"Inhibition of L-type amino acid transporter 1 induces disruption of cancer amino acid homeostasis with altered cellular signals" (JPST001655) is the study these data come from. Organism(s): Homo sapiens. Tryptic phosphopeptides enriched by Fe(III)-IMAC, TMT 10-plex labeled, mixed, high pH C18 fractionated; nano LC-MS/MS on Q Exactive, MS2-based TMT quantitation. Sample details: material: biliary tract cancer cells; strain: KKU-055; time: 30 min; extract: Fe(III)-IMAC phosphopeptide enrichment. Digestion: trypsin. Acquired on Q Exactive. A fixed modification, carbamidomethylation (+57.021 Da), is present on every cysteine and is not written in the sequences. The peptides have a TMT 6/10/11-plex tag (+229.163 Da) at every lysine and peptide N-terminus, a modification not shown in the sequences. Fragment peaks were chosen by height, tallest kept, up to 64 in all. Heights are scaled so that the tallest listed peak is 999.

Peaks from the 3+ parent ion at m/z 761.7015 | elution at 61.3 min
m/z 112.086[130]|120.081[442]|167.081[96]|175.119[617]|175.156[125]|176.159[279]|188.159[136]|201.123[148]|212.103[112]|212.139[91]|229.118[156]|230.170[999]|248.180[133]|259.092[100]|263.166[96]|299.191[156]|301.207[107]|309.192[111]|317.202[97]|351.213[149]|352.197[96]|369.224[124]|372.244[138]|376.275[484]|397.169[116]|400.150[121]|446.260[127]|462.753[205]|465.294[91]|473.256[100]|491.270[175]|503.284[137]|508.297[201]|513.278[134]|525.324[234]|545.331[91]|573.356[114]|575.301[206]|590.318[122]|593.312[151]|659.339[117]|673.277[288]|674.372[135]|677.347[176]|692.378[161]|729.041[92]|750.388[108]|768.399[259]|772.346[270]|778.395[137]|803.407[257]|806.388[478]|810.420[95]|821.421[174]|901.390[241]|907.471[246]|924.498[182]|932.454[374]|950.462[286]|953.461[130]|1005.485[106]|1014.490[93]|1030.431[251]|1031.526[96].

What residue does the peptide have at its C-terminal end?
The residue is arginine (R).

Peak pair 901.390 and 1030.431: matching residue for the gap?
A difference of 129.041 is observed; it matches glutamate (E), residue mass 129.043.

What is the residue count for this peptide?
A total of 17 residues.

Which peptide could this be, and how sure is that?
- S(ph)FEVEEVETPNSTPPRR - 0.99

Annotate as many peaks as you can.
- 175.119: y1+
- 525.324: y4+
- 263.166: y4++
- 924.498: y8+
- 462.753: y8++
- 513.278: y9++
- 397.169: b1+
- 673.277: b3+
- 772.346: b4+
- 901.390: b5+
- 1030.431: b6+
- 508.297: y4-NH3+
- 810.420: y7-NH3+
- 907.471: y8-NH3+
- 446.260: b2-H3PO4+
- 575.301: b3-H3PO4+
- 674.372: b4-H3PO4+
- 803.407: b5-H3PO4+
- 932.454: b6-H3PO4+
- 1031.526: b7-H3PO4+
- 729.041: precursor-H3PO4+++
- 201.123: int(EV-CO)
- 212.103: int(PN)
- 229.118: int(EV)
- 259.092: int(EE)
- 351.213: int(PPR)
- 112.086: Imm-R-NH3
- 120.081: Imm-F
- 230.170: intact tag

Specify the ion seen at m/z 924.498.
The ion observed at m/z 924.498 is y8+. It represents the last 8 residues (PNSTPPRR), charge 1+.

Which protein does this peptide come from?
Septin-9 (SEPTIN9, Q9UHD8), residues 30 to 46.